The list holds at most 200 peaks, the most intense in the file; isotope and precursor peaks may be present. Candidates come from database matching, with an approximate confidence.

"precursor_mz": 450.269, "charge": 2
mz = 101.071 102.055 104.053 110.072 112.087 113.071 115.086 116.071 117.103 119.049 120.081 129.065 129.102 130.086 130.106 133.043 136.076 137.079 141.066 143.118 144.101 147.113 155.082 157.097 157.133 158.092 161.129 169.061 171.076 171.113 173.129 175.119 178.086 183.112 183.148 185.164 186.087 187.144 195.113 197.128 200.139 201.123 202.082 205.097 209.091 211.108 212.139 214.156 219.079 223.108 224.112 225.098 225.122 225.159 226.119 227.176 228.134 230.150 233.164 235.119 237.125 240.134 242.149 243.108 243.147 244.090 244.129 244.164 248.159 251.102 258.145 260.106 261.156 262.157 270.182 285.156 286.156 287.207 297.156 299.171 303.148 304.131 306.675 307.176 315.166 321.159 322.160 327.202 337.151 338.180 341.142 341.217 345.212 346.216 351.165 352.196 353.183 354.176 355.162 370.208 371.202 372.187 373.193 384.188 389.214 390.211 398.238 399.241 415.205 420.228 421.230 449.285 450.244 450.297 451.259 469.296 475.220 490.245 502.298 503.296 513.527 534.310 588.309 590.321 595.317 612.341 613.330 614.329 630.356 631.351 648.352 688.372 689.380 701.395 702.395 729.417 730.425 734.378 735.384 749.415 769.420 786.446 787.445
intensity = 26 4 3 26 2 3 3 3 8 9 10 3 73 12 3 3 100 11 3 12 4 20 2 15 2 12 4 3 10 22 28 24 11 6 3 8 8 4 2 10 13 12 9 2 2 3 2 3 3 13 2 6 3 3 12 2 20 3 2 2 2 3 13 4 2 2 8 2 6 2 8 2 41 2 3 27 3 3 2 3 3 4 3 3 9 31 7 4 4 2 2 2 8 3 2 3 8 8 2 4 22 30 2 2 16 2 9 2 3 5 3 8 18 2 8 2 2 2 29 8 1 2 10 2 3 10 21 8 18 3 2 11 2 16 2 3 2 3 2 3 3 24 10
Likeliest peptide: LGVQIQNK, 0.99
Modified residues: none | Cleavages seen: 7 of 7 | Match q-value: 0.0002 | Source protein: Clustered mitochondria protein homolog (clu1, Q7RY84) | Protein positions: 893-900 | Protein's organism: Neurospora crassa | Order not fixed by the main ion series: none
Ions assigned:
- immonium Q, 101.071
- y1-H2O, 129.102
- y1-NH3, 130.086
- y1-H2O isotope, 130.106
- a2, 143.118
- y1, 147.113
- b2, 171.113
- y2-H2O, 243.147
- y2-NH3, 244.129
- y2, 261.156
- y2 isotope, 262.157
- b3, 270.182
- int. GVQ, 285.156
- int. VQI, 341.217
- int. QIQ, 370.208
- y3-H2O, 371.202
- y3-NH3, 372.187
- y3-NH3 isotope, 373.193
- y3, 389.214
- b4, 398.238
- b4 isotope, 399.241
- y4, 502.298
- y5-NH3, 613.330
- y5-NH3 isotope, 614.329
- y5, 630.356
- y6, 729.417
- y6 isotope, 730.425
- y7-NH3, 769.420
- y7, 786.446
- y7 isotope, 787.445

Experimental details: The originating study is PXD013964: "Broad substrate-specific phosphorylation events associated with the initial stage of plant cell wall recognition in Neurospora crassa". Sample species: Neurospora crassa. The sample: strain: FGSC 2489; genotype: wild type; medium: Vogel's salts, pre-grown on 2% sucrose; treatment: glucomannodextrins; dose: 2 mM; time: 2 minute. The protein sample was treated with trypsin for digestion. Measurements were performed with Q Exactive as the instrument.